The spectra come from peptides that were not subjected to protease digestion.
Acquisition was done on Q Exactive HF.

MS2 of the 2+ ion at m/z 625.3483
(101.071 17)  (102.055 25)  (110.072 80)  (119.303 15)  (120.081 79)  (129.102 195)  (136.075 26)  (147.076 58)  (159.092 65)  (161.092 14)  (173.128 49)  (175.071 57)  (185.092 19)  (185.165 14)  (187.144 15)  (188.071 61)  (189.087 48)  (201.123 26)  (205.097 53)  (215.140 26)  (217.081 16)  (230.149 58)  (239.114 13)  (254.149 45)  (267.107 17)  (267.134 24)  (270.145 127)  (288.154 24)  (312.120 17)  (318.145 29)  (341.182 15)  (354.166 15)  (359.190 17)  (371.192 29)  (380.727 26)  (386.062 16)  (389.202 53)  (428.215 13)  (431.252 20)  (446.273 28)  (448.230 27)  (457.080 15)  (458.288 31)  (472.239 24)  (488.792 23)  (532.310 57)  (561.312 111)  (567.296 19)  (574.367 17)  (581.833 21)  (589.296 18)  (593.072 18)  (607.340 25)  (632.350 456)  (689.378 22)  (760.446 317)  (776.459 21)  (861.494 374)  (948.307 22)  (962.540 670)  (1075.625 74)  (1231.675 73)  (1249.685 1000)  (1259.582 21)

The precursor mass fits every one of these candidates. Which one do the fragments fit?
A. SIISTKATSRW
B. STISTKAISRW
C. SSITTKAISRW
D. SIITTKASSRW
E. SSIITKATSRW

Answer: C

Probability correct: 0.99
Matched peaks: a2 at 147.076 | Imm-W at 159.092 | int. SI-CO at 173.128 | b2 at 175.071 | int. IT-CO at 187.144 | int. SI at 201.123 | y1 at 205.097 | int. IT at 215.140 | int. TK at 230.149 | b3-H2O at 270.145 | b3 at 288.154 | b4-H2O at 371.192 | y6^2+ at 380.727 | b4 at 389.202 | y7^2+ at 431.252 | y3 at 448.230 | b5-H2O at 472.239 | y4 at 561.312 | y10^2+ at 581.833 | y5 at 632.350 | b7 at 689.378 | y6 at 760.446 | y7 at 861.494 | y8 at 962.540 | y9 at 1075.625 | prec at 1249.685